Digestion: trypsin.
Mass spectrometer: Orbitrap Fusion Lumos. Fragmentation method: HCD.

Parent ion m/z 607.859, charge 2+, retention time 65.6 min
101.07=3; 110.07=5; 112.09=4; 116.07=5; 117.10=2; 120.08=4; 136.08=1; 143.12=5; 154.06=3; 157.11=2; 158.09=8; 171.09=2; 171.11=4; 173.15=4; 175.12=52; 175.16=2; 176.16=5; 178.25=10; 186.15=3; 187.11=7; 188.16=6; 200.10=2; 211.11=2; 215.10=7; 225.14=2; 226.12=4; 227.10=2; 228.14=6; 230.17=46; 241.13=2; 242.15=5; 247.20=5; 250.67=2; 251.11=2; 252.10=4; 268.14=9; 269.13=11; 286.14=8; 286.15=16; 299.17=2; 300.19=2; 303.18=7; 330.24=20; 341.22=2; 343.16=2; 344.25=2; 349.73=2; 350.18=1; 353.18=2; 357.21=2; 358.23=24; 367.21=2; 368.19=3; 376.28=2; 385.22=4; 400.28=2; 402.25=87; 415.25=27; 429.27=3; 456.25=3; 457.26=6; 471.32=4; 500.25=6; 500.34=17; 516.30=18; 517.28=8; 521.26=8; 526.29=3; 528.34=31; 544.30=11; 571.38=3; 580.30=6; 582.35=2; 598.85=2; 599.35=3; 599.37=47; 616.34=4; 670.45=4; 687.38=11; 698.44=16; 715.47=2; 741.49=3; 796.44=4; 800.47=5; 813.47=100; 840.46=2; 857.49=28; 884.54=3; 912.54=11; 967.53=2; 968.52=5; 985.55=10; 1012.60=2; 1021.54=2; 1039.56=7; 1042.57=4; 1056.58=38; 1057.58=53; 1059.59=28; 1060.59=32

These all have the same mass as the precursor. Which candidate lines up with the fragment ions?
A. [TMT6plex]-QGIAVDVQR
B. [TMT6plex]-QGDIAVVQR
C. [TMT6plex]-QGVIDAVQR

A, sequence [TMT6plex]-QGIAVDVQR.

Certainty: high
Peak labels: {"imm. Q": 101.07, "imm. R-NH3": 112.09, "int. GI-CO": 143.12, "y_1-H2O": 157.11, "y_1-NH3": 158.09, "int. GI": 171.11, "y_1": 175.12, "int. VD-CO": 187.11, "int. VD": 215.10, "int. VQ": 228.14, "tag ion": 230.17, "int. GIA": 242.15, "int. AVD": 286.14, "y_2-NH3": 286.15, "y_2": 303.18, "a_1": 330.24, "int. GIAV": 341.22, "int. DVQ": 343.16, "b_1": 358.23, "y_3-NH3": 385.22, "y_3": 402.25, "b_2": 415.25, "y_4-NH3": 500.25, "a_3": 500.34, "y_4": 517.28, "b_3": 528.34, "a_4": 571.38, "b_4-NH3": 582.35, "precursor-H2O++": 598.85, "precursor-NH3++": 599.35, "b_4": 599.37, "y_5": 616.34, "a_5": 670.45, "y_6": 687.38, "b_5": 698.44, "b_6-NH3": 796.44, "y_7": 800.47, "b_6": 813.47, "y_8-NH3": 840.46, "y_8": 857.49, "a_7": 884.54, "b_7": 912.54}